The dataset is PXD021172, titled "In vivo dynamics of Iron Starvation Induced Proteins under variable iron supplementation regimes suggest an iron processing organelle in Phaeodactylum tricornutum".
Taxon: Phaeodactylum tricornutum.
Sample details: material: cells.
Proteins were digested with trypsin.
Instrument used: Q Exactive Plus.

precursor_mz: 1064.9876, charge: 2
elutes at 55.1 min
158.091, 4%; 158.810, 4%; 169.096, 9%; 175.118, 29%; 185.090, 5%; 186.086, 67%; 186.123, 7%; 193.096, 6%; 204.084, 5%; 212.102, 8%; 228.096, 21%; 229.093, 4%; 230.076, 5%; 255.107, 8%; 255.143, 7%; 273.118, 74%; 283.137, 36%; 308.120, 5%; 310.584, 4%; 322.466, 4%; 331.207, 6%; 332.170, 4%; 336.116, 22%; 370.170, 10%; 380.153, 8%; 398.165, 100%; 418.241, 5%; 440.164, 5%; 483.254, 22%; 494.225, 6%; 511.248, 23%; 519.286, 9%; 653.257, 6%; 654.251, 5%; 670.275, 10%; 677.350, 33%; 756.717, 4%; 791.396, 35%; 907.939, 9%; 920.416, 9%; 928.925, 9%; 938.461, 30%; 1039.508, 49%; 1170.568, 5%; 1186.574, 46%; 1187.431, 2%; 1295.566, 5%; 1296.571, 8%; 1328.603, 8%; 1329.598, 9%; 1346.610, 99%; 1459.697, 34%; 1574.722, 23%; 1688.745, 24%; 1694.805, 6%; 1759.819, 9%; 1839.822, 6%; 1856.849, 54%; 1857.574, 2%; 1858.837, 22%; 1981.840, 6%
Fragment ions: 398.165: PAND internal, 1346.610: y12+, 273.118: b2+, 186.086: AN internal, 1856.849: y17+, 1039.508: y10+, 1186.574: y11+, 283.137: NPA internal, 791.396: y8+, 1459.697: y13+, 677.350: y7+, 938.461: y9+, 175.118: y1+, 1688.745: y15+, 1574.722: y14+, 511.248: y10-H2O++, 670.275: b6+, 370.170: b3+, 928.925: y17++, 1759.819: y16+, 920.416: y17-NH3++, 1329.598: y12-NH3+, 519.286: y5+, 169.096: PA internal, 1328.603: y12-H2O+, 212.102: NP internal, 255.107: b2-H2O+, 1839.822: y17-NH3+, 653.257: b6-NH3+, 331.207: y3+, 230.076: ND internal, 418.241: y4+, 158.091: y1-NH3+
Candidates:
1. (+57.02)-TNPANDIC(+57.02)FTFNGTTSGVR - tentative, 45%